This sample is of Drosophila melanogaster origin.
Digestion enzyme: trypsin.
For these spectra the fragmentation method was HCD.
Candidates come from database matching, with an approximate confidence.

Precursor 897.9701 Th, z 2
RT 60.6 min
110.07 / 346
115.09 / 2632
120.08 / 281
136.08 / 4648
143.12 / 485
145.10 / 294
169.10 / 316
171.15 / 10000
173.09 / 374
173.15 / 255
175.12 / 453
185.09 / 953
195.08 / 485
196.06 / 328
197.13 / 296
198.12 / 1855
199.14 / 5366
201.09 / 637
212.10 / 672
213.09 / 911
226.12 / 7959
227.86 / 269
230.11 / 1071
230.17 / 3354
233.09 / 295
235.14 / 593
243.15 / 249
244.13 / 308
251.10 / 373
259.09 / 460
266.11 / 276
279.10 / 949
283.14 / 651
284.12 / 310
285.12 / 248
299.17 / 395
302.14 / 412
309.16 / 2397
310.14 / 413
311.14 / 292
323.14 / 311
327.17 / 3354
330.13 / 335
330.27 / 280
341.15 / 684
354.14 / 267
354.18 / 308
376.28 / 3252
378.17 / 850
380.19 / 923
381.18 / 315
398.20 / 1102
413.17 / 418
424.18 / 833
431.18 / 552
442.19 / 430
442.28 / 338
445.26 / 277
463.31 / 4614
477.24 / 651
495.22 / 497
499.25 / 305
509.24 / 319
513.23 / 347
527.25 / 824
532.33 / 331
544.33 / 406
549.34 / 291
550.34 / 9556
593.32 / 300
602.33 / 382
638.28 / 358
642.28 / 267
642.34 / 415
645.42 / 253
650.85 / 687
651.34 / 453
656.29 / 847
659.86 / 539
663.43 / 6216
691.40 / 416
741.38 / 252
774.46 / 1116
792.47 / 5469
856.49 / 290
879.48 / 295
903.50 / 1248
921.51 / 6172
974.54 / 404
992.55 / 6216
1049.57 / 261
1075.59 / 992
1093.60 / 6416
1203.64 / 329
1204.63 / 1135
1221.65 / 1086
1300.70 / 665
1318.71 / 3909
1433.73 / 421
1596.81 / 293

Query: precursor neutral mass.
It comes to 1793.926 Da, via (m/z − 1.00728) × 2.

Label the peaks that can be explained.
- y1 +K[TMT6plex], 376.28
- y2 +S, 463.31
- y3 +S, 550.34
- y4 +L, 663.43
- y5 +E, 792.47
- y6 +E, 921.51
- y7 +A, 992.55
- y8 +T, 1093.60
- y9 +Q, 1221.65
- y10 +P, 1318.71
- y10++, 659.86
- y11 +D, 1433.73
- y12 +Y, 1596.81
- b2 +VV, 199.14
- b4 +YD, 477.24
- y3-H2O, 532.33
- y4-H2O, 645.42
- y5-H2O, 774.46
- y6-H2O, 903.50
- y7-H2O, 974.54
- y8-H2O, 1075.59
- y9-H2O, 1203.64
- y9-NH3, 1204.63
- y9-H2O++, 602.33
- y10-H2O, 1300.70
- y10-H2O++, 650.85
- y10-NH3++, 651.34
- a2, 171.15
- int(TA-CO), 145.10
- int(TA), 173.09
- int(DP-CO), 185.09
- int(PQ-CO), 198.12
- int(AE), 201.09
- int(QT-H2O), 212.10
- int(DP), 213.09
- int(PQ), 226.12
- int(QT), 230.11
- int(YD-CO), 251.10
- int(EE), 259.09
- int(YD), 279.10
- int(TAE-H2O), 284.12
- int(TAE), 302.14
- int(PQT-H2O), 309.16
- int(PQT), 327.17
- int(AEE), 330.13
- int(DPQ), 341.15
- int(VYD), 378.17
- int(PQTA), 398.20
- int(TAEE), 431.18
- int(DPQT), 442.19
- int(PQTAE), 527.25
- int(PQTAEE), 656.29
- Y immonium, 136.08
- cleaved tag, 230.17

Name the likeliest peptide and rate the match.
VVYDPQTAEELSSK[TMT6plex]
Estimated confidence: secure

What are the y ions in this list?
y1, y2, y3, y4, y5, y6, y7, y8, y9, y10, y11 and y12.

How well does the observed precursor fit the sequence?
A theoretical m/z of 897.9698 puts the error at +0.4 ppm.

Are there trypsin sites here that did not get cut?
There are none.

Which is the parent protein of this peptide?
Succinate--CoA ligase [ADP-forming] subunit beta, mitochondrial (ScsbetaA, Q95U38), residues 106 to 119 (shared; other genes: 1).